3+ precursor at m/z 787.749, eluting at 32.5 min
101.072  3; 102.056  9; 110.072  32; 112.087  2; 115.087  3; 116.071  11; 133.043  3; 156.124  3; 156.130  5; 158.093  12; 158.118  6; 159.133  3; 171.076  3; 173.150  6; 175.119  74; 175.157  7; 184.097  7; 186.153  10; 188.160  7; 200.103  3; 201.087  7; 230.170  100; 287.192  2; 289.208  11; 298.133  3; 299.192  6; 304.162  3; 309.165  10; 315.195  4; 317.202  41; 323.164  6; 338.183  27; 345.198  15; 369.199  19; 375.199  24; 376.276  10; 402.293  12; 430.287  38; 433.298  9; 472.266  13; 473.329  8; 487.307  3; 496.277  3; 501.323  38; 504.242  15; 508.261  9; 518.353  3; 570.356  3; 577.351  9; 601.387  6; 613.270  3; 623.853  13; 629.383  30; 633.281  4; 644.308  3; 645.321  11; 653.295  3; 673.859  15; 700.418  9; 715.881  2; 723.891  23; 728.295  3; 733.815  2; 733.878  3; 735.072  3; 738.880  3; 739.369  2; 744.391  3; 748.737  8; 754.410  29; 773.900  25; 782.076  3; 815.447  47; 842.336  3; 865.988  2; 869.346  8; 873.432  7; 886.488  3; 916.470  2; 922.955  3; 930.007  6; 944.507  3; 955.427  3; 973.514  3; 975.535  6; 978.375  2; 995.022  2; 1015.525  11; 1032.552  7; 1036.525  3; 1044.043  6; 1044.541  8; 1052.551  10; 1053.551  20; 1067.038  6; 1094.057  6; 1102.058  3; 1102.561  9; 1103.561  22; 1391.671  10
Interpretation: (+229.16)-SLAQADAEK(+100.02)QK(+229.16)EEAER - 90%
PTMs: a TMT 6/10/11-plex tag on the N-terminus, succinylation on K9 and a TMT 6/10/11-plex tag on K11 | Elemental formula: C93[13C]8H167N25[15N]2O37 | Calculated mass: 2360.2225 Da | Bonds covered: 13 of 15 | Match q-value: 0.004 | Measured neutral mass: 2360.225 Da
Explained peaks:
| m/z | ion |
|---|---|
| 230.17 | intact tag |
| 175.12 | y1 |
| 815.45 | b6 |
| 317.20 | b1 |
| 501.32 | b3 |
| 430.29 | b2 |
| 629.38 | b4 |
| 773.90 | y10(2+) |
| 375.20 | y3 |
| 504.24 | y4 |
| 673.86 | y8(2+) |
| 402.29 | a2 |
| 158.09 | y1-NH3 |
| 1015.53 | b8 |
| 289.21 | a1 |
| 102.06 | immonium E |
| 700.42 | b5 |
| 473.33 | a3 |
| 601.39 | a4 |
| 1094.06 | b15(2+) |
| 633.28 | y5 |
| 101.07 | immonium Q |
| 782.08 | p-NH3(3+) |
| 973.51 | y6-NH3 |
| 886.49 | b7 |
| 304.16 | y2 |
| 112.09 | immonium R-NH3 |

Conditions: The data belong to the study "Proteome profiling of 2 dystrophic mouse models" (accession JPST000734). The sample derives from Mus musculus. Conditions of this sample: strain: C57BL/6 background; material: tibialis anterior muscle; health: mixed: healthy and Duchenne muscular dystrophy models; time: 16 weeks of age; multiplexed genotypes: wild type, mdx, mdx52 (3 mice each); fraction: IEF fraction 30. Enzyme used for proteolysis: trypsin. Fragmentation by HCD; spectra measured on Q Exactive.